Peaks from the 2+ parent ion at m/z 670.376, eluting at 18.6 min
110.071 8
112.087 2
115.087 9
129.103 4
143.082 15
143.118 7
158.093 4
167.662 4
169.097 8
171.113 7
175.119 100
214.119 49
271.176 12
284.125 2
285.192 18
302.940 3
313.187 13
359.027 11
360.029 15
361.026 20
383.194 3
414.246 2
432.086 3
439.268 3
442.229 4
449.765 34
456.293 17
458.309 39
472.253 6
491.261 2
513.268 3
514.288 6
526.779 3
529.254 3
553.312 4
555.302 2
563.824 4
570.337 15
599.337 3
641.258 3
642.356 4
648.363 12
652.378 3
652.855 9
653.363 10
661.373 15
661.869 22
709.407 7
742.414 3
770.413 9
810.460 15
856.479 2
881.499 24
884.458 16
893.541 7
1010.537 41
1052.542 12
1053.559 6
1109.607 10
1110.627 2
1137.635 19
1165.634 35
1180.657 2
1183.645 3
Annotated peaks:
immonium R-NH3: 112.09
a_2: 115.09
b_2: 143.08
int. AV-CO: 143.12
y_1-NH3: 158.09
int. PA: 169.10
int. AV: 171.11
y_1: 175.12
b_3: 214.12
y_2-NH3: 271.18
a_4: 285.19
b_4: 313.19
y_7(2+): 414.25
y_4-NH3: 439.27
b_5: 442.23
y_8(2+): 449.77
y_4: 456.29
b_10(2+): 491.26
b_6: 513.27
y_9(2+): 514.29
b_11(2+): 526.78
y_5-NH3: 553.31
y_10-NH3(2+): 555.30
y_10(2+): 563.82
y_5: 570.34
y_11(2+): 599.34
precursor-H2O(2+): 661.37
precursor-NH3(2+): 661.87
y_6-NH3: 709.41
b_8: 770.41
y_7-NH3: 810.46
y_8-NH3: 881.50
b_9: 884.46
y_9-NH3: 1010.54
b_11: 1052.54
y_10-NH3: 1109.61
a_12: 1137.64
b_12: 1165.63
y_11-NH3: 1180.66
Putative peptide: AAAVEATRNPAIR (0.99)
Modified residues: none | Elemental formula: C56H98N20O18 | Share of listed intensity explained: 76% | Backbone bonds with an ion: 10 of 12 | Protein match: enoyl-CoA hydratase (echA, Q0RDG2) | Position in protein: 35-47 | Neutral mass: 1338.737 Da

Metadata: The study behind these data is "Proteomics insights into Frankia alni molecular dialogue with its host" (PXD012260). Sample organism: Frankia alni ACN14a. Proteins were subjected to digestion with trypsin. The data come from Q Exactive.